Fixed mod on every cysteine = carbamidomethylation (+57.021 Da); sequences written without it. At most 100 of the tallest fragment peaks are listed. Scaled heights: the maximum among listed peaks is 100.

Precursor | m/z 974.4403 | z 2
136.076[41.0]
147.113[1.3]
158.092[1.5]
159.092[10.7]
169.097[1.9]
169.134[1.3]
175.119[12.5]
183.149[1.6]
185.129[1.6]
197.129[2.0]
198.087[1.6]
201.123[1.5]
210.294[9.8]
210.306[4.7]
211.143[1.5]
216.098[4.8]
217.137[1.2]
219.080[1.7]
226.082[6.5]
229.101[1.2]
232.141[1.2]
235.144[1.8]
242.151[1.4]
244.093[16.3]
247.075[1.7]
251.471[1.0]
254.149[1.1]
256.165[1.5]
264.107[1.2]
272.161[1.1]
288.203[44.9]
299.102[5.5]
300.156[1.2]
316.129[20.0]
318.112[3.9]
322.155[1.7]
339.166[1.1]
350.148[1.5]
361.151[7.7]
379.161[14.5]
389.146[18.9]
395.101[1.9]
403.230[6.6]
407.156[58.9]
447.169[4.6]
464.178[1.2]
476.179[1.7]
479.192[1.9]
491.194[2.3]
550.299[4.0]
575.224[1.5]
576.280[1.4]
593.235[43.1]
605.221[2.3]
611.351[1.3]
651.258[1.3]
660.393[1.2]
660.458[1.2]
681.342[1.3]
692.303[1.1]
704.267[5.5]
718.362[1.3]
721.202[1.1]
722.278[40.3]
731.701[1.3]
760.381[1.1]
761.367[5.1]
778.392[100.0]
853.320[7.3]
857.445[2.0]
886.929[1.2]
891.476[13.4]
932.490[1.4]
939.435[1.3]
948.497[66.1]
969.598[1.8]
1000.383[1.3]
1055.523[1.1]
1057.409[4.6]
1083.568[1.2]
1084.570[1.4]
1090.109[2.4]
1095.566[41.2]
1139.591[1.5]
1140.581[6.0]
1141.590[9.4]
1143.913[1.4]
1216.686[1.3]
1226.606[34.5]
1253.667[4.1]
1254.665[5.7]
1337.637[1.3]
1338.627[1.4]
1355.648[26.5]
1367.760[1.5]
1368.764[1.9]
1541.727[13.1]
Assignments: 175.119 (y1 +R), 288.203 (y2 +L), 403.230 (y3 +D), 550.299 (y4 +F), 681.342 (y5 +M), 778.392 (y6 +P), 891.476 (y7 +L), 948.497 (y8 +G), 1095.566 (y9 +F), 1226.606 (y10 +M), 1355.648 (y11 +E), 1541.727 (y12 +W), 244.093 (b2 +[Formyl]-NT), 407.156 (b3 +Y), 593.235 (b4 +W), 722.278 (b5 +E), 853.320 (b6 +M), 1000.383 (b7 +F), 1057.409 (b8 +G), 158.092 (y1-NH3), 760.381 (y6-H2O), 761.367 (y6-NH3), 1337.637 (y11-H2O), 1338.627 (y11-NH3), 226.082 (b2-H2O), 389.146 (b3-H2O), 575.224 (b4-H2O), 704.267 (b5-H2O), 216.098 (a2), 379.161 (a3), 183.149 (internal LP-CO), 211.143 (internal LP), 229.101 (internal PM), 316.129 (internal WE), 322.155 (internal YW-CO), 350.148 (internal YW), 447.169 (internal WEM), 479.192 (internal YWE), 491.194 (internal PMFD), 136.076 (Y immonium), 159.092 (W immonium)
Sequence: [Formyl]-NTYWEMFGLPMFDLR
Assignment confidence: good
Modifications: formylation on the N-terminus
Elemental formula: C91H126N20O24S2
Calculated mass: 1946.8695 Da
Bond coverage: 13 of 14
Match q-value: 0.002
Measured neutral mass: 1946.866 Da
Order not shown by the fragments: N1-T2

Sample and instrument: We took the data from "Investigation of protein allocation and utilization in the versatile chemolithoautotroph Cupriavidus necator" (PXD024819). The sample was prepared from Cupriavidus necator H16. Sample details: strain: H16 (DSM 428); genome: GCA_000009285.2; material: whole cells; setting: chemostat steady state; medium: minimal medium, ammonium limitation (fructose carbon source); dilution rate: 0.25 per hour. The proteins had been digested by trypsin. The instrument was Q Exactive HF, and the fragmentation method was HCD.